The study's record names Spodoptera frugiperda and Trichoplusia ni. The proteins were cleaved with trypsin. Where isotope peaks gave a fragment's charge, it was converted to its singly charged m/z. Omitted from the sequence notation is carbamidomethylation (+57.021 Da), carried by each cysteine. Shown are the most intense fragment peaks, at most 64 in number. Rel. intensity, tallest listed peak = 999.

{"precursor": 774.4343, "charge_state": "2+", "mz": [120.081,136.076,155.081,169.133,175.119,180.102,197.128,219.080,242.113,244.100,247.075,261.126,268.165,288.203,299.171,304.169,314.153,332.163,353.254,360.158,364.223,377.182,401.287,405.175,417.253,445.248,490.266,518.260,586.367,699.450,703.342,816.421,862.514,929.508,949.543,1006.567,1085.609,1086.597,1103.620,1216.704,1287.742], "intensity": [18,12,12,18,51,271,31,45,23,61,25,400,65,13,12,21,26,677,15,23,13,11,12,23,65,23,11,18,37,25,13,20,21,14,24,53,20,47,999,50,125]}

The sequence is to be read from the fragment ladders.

From precursor m/z 774.4343 and charge 2+, the neutral mass comes to 1546.854 Da.

In the y series, reading runs from the C-terminus and begins at water plus a proton (19.018):
y1 175.119: +156.101 = R
y2 288.203: +113.084 = L/I
y3 401.287: +113.084 = L/I
y5 586.367: +185.080 = a gap that may be A + N, or G + Q (this step gives no order)
y6 699.450: +113.083 = L/I
y7 862.514: +163.064 = Y
y8 949.543: +87.029 = S
y9 1006.567: +57.024 = G
y10 1103.620: +97.053 = P
y11 1216.704: +113.084 = L/I
y12 1287.742: +71.038 = A
Whole peptide (MH+) minus the last y ion: 260.12 = a gap that may be L/I + M(+15.99), or P + Y (this step gives no order)

Here is the b series, read from the N-terminus and starting from a proton (1.007):
b2 261.126: +260.119 = a gap that may be L/I + M(+15.99), or P + Y (this step gives no order)
b3 332.163: +71.037 = A
b4 445.248: +113.085 = L/I

Sequence with mass gaps: [gap 260.119]ALPGSYL[gap 185.080]LLR. L stands for leucine or isoleucine, which have the same mass.

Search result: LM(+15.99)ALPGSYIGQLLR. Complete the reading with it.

260.119: LM(+15.99), 260.119 by calculation
185.080: GQ, 185.080 by calculation
Total: 1546.854 Da calculated, 1546.854 Da from the precursor.

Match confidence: 99%
Labelled peaks:
y(10)	1103.620
b(3)	332.163
b(2)	261.126
y(12)	1287.742
a(4)	417.253
b(3)-CH4SO	268.165
y(9)	1006.567
y(1)	175.119
y(11)	1216.704
y(10)-NH3	1086.597
M(+15.99)A internal	219.080
y(5)	586.367
b(2)-CH4SO	197.128
b(3)-H2O	314.153
y(6)	699.450
y(8)	949.543
PGSY internal	405.175
b(4)	445.248
PGS internal	242.113
y(7)	862.514
a(3)	304.169
y(10)-H2O	1085.609
PGSYI internal	518.260
y(2)	288.203
Y immonium	136.076
y(3)	401.287
IGQ internal	299.171
PG internal	155.081